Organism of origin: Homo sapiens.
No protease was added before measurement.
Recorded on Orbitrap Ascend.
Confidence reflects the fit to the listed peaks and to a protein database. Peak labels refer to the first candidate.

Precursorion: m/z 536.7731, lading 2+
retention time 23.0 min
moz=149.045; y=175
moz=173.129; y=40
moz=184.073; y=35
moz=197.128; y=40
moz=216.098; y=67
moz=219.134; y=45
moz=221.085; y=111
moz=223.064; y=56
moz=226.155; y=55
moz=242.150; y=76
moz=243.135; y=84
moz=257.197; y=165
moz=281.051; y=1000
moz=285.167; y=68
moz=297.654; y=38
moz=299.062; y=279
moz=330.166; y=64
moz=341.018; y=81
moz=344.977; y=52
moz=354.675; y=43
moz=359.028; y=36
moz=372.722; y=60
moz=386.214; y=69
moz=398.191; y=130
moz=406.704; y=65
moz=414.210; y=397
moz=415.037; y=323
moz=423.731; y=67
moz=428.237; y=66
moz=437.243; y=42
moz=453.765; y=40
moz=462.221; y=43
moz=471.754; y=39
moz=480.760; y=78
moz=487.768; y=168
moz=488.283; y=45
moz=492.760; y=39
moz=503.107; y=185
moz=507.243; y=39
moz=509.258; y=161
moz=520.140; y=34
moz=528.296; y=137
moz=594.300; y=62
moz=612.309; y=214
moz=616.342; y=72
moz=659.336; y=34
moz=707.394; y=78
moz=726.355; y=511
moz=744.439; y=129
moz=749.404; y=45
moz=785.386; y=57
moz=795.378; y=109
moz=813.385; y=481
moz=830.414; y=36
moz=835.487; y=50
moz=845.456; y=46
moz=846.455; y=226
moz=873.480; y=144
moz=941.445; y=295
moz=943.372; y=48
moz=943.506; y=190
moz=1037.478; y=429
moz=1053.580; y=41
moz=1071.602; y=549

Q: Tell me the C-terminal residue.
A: L/I = leucine or isoleucine.

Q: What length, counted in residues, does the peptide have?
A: 9 amino acid residues.

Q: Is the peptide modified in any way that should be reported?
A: No modification to report.

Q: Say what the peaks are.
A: y2-H2O = 242.150, y2-NH3 = 243.135, b2 = 285.167, b5-H2O^2+ = 297.654, y3-NH3 = 330.166, b6-H2O^2+ = 354.675, a3 = 386.214, b7-H2O^2+ = 398.191, b3 = 414.210, b8-H2O^2+ = 462.221, b5-H2O = 594.300, b5 = 612.309, y6 = 659.336, b6 = 726.355, a7 = 785.386, b7-H2O = 795.378, b7 = 813.385, b8 = 941.445

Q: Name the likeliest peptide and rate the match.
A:
  RQEPTNSQI	99%